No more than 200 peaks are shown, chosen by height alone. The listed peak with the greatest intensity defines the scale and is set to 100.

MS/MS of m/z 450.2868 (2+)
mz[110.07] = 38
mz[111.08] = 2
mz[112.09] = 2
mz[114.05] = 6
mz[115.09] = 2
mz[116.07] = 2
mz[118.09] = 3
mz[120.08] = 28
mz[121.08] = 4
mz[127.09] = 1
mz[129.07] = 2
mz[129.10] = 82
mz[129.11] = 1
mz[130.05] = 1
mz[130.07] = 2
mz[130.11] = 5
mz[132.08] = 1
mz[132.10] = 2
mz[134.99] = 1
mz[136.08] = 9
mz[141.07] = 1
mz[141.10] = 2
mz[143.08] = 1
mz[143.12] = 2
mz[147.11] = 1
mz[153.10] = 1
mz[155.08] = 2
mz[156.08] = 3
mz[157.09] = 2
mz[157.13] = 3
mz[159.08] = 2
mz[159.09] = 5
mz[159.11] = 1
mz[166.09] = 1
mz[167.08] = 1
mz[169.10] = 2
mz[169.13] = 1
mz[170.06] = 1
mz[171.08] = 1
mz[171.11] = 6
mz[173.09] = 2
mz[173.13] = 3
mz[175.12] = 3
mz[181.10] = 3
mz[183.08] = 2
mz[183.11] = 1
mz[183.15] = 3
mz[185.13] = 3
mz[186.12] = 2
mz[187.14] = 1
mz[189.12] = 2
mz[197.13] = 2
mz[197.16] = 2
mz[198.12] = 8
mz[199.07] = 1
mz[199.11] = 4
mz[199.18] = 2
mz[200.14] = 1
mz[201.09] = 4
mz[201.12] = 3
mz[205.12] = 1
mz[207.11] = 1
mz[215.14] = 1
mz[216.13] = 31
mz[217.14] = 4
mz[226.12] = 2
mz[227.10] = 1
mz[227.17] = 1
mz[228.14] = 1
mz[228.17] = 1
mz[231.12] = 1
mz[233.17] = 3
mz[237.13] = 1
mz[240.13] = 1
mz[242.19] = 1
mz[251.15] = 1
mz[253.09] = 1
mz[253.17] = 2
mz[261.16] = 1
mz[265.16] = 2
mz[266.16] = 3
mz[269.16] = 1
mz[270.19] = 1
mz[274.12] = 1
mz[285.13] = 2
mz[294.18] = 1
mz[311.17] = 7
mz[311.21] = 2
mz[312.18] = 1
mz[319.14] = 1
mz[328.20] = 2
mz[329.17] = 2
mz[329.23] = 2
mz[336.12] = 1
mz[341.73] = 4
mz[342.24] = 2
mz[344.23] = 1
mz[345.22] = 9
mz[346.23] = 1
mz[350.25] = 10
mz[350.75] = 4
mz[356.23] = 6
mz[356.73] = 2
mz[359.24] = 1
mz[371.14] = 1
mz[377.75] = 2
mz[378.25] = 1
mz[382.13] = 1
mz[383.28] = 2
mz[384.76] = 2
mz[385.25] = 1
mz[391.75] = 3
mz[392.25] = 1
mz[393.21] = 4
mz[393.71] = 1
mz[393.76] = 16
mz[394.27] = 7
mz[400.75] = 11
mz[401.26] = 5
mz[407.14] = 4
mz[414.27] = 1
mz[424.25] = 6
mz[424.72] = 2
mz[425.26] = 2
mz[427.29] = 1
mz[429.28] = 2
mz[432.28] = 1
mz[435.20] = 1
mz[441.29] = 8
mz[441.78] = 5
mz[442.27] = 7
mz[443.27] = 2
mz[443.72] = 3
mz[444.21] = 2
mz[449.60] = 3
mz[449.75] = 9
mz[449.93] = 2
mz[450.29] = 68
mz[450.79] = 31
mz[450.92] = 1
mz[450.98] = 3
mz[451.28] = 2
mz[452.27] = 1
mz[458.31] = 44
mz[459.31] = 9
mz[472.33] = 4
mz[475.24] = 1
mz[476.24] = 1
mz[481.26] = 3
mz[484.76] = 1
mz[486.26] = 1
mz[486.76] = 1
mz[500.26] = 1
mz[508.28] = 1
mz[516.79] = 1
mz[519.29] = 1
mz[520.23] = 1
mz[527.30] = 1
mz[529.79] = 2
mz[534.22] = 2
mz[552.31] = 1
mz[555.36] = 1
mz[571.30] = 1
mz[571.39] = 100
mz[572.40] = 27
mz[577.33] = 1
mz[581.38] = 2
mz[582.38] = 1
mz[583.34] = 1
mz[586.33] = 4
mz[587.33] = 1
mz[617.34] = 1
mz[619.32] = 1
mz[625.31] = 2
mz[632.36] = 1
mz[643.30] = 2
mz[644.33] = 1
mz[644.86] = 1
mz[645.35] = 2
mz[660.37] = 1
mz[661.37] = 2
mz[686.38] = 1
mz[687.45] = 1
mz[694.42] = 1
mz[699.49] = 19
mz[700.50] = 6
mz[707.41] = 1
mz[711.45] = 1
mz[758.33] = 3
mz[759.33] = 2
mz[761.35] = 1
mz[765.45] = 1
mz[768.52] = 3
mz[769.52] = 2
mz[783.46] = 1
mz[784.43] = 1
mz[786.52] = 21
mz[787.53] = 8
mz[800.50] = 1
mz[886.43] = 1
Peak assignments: 118.09 is y1 +V; 189.12 is y2 +A; 345.22 is y3 +R; 458.31 is y4 +L; 571.39 is y5 +L; 699.49 is y6 +K; 350.25 is y6 2+; 786.52 is y7 +S; 393.76 is y7 2+; 114.05 is b1 +[Acetyl]-A; 201.09 is b2 +S; 442.27 is b4 +KL; 711.45 is b6 +LR; 356.23 is b6 2+; 391.75 is b7 2+ +A; 171.11 is y2-H2O; 328.20 is y3-NH3; 341.73 is y6-NH3 2+; 384.76 is y7-H2O 2+; 385.25 is y7-NH3 2+; 183.08 is b2-H2O; 311.17 is b3-H2O; 424.25 is b4-H2O; 694.42 is b6-NH3; 765.45 is b7-NH3; 173.09 is a2; 414.27 is a4; 441.29 is precursor-H2O 2+; 450.29 is precursor 2+; 198.12 is int(SK-H2O); 199.18 is int(LL-CO); 216.13 is int(SK); 227.17 is int(LL); 242.19 is int(KL); 270.19 is int(LR); 383.28 is int(LLR); 112.09 is imm(R-NH3); 129.11 is imm(R); 217.14 is int(SK) iso1; 312.18 is b3-H2O iso1; 342.24 is y6-NH3 2+ iso1; 346.23 is y3 iso1; 350.75 is y6 2+ iso1; 356.73 is b6 2+ iso1; 392.25 is b7 2+ iso1; 394.27 is y7 2+ iso1; 441.78 is precursor-H2O 2+ iso1; 443.27 is b4 iso1; 450.79 is precursor 2+ iso1; 459.31 is y4 iso1; 572.40 is y5 iso1; 787.53 is y7 iso1
Match: [Acetyl]-ASKLLRAV [99%]
Chemical formula: C40H74N12O11; Theoretical neutral mass: 898.5600 Da; Bond coverage: 7 of 7; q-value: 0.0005; Order not shown by the fragments: none

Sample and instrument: Species in the dataset: Escherichia coli and Homo sapiens. Experimental condition: strain: A549; material: cells. No enzymatic digestion preceded the measurement of these peptides. The measurements used Orbitrap Exploris 480 as the mass spectrometer and HCD for fragmentation.